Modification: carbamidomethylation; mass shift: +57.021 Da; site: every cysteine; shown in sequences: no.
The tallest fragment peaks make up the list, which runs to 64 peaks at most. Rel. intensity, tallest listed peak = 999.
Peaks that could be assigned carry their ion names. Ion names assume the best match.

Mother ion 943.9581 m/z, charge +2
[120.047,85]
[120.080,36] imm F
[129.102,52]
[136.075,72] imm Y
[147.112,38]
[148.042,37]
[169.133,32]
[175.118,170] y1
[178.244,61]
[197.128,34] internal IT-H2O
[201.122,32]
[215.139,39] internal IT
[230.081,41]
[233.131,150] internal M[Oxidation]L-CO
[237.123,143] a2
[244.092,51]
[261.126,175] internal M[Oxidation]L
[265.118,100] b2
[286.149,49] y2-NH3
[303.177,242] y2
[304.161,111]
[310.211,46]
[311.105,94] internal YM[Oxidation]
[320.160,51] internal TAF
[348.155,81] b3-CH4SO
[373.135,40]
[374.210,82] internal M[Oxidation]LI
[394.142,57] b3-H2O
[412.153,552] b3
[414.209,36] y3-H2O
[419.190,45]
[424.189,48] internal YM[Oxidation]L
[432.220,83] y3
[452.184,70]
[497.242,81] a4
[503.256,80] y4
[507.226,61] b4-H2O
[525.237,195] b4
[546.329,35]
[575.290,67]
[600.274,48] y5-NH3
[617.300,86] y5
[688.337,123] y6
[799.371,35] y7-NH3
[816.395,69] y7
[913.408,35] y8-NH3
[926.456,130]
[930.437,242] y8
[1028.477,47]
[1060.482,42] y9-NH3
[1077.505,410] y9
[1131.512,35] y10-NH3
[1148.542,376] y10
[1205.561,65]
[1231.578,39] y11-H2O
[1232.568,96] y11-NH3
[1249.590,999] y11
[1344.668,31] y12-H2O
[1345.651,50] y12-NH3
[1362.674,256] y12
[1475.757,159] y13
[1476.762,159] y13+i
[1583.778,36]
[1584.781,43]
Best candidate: TYM[Oxidation]LITAFNQANAEQR (secure)
Elemental formula: C81H127N23O27S; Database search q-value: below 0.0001; Precursor neutral mass: 1885.902 Da; Stretches of unproven order: T1-Y2

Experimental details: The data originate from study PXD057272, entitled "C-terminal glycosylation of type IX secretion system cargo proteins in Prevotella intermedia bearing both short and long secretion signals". organism=Prevotella intermedia ATCC 25611 = DSM 20706. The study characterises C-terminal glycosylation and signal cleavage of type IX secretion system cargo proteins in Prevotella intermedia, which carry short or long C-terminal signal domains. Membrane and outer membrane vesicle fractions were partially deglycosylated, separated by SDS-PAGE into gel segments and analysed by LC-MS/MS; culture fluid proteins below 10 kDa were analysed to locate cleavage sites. Conditions of this sample: strain: ATCC 25611; medium: brain-heart infusion and tryptic soy broth with hemin, vitamin K and cysteine; time: 24 h growth. Proteins were proteolysed with trypsin. Data acquired on Orbitrap Fusion Lumos.